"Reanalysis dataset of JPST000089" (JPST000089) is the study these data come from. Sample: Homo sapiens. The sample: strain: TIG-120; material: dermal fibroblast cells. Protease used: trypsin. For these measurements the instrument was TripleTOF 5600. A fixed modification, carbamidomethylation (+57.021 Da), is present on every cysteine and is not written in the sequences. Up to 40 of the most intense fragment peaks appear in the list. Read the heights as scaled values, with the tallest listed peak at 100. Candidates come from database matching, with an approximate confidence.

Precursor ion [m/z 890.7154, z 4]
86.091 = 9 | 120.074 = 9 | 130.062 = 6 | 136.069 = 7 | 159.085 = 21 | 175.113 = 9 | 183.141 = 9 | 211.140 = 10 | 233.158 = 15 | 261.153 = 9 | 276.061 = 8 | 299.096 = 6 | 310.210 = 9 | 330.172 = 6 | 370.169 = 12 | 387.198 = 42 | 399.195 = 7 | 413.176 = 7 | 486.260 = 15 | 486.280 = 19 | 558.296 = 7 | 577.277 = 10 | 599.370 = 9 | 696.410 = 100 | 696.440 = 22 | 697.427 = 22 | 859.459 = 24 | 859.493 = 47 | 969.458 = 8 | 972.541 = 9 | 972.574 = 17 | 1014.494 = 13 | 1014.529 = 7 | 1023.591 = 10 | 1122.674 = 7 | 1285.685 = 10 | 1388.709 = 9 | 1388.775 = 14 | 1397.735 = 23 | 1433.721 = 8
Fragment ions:
ion	m/z
y6	696.41
y3	387.20
y7	859.46
y4	486.26
y3-NH3	370.17
y8	972.54
b12	1388.71
b2	261.15
int(PLV)	310.21
b18^2	1014.53
Top hit: FLDNSLDTVLNRPPGFLQVCDWLYPLVPDR - 60%
Measured neutral mass: 3558.832 Da